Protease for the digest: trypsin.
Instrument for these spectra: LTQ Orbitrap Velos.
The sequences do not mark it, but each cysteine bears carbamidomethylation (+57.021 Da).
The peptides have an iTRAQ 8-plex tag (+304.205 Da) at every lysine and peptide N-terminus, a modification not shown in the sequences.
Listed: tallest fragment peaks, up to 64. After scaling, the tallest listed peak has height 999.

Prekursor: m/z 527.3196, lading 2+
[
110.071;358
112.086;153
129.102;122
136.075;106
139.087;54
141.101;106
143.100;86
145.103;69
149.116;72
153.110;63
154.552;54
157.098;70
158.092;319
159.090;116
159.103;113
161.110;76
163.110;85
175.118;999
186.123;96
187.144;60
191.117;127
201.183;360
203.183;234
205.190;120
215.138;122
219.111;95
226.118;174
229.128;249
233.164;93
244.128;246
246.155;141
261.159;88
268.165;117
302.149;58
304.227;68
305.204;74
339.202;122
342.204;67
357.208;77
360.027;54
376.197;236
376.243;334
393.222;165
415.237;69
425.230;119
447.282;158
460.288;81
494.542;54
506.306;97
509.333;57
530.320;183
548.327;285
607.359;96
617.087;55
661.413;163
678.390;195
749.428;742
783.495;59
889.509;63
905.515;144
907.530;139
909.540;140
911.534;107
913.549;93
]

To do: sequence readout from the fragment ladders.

The 2+ precursor at m/z 527.3196 corresponds to a neutral mass of 1052.625 Da.

Reading from the C-terminal end, the y series starts at water plus a proton (19.018):
y1 175.118: +156.100 = R
y2 246.155: +71.037 = A
y3 393.222: +147.067 = F
y4 506.306: +113.084 = L/I
y5 607.359: +101.053 = T
y6 678.390: +71.031 = A
Gap from the last y ion to MH+: 375.24 = A with the terminal +304.21

b ions in order from the N-terminus, measured from a proton (1.007):
b1 376.243: +375.236 = A with the terminal +304.21
b2 447.282: +71.039 = A
b3 548.327: +101.045 = T
b4 661.413: +113.086 = L/I
Delta mass, final b ion to full peptide (MH+ minus water): 374.21 = an unassigned stretch

Matched peptide: AATLFAR. Calculated mass: 1052.629 Da. Caveat: nothing in these steps tells L from I.

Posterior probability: 0.99
Annotated peaks: 175.118 y1, 246.155 y2, 393.222 y3, 506.306 y4, 607.359 y5, 678.390 y6, 376.243 b1, 447.282 b2, 548.327 b3, 661.413 b4, 158.092 y1-17, 229.128 y2-17, 376.197 y3-17, 530.320 b3-18, 112.086 imm R-17